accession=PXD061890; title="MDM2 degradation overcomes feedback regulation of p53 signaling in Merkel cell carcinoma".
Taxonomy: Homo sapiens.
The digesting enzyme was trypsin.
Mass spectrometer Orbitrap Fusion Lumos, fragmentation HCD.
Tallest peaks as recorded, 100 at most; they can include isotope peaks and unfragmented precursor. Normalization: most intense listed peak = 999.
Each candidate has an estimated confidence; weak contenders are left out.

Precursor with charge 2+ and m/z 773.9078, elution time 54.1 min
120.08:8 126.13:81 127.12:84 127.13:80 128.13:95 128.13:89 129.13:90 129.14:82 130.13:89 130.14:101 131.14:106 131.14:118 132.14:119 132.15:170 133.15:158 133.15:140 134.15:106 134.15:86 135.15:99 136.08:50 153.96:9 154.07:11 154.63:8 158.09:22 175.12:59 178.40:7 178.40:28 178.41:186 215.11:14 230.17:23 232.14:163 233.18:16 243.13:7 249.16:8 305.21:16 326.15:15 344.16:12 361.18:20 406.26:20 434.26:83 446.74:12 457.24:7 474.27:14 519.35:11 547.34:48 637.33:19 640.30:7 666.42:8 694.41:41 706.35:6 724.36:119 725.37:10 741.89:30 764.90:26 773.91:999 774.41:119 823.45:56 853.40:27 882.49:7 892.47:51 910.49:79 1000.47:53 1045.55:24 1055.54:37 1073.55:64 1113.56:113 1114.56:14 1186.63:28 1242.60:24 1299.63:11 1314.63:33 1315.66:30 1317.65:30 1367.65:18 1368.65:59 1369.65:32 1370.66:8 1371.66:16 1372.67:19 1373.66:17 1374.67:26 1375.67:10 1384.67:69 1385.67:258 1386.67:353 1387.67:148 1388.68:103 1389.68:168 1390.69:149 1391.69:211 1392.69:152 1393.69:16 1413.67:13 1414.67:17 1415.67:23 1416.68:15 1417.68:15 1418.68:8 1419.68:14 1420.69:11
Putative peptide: [TMTpro]-ELFESYIEGR
Reliability: almost certain, 99%
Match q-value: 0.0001
Precursor neutral mass: 1545.801 Da
Identified fragments:
120.08,imm. F
126.13,reporter
127.12,reporter
127.13,reporter
128.13,reporter
128.13,reporter
129.13,reporter
129.14,reporter
130.13,reporter
130.14,reporter
131.14,reporter
131.14,reporter
132.14,reporter
132.15,reporter
133.15,reporter
133.15,reporter
134.15,reporter
134.15,reporter
135.15,reporter
136.08,imm. Y
158.09,y(1)-NH3+
175.12,y(1)+
215.11,y(2)-NH3+
232.14,y(2)+
243.13,int. IE
305.21,cleaved tag
344.16,y(3)-NH3+
361.18,y(3)+
406.26,a(1)+
434.26,b(1)+
457.24,y(4)-NH3+
474.27,y(4)+
519.35,a(2)+
547.34,b(2)+
637.33,y(5)+
666.42,a(3)+
694.41,b(3)+
706.35,y(6)-H2O+
724.36,y(6)+
725.37,y(6)+ isotope
764.90,parent-H2O++
773.91,parent++
774.41,parent++ isotope
823.45,b(4)+
853.40,y(7)+
882.49,a(5)+
892.47,b(5)-H2O+
910.49,b(5)+
1000.47,y(8)+
1045.55,a(6)+
1055.54,b(6)-H2O+
1073.55,b(6)+
1113.56,y(9)+
1114.56,y(9)+ isotope
1186.63,b(7)+
1315.66,b(8)+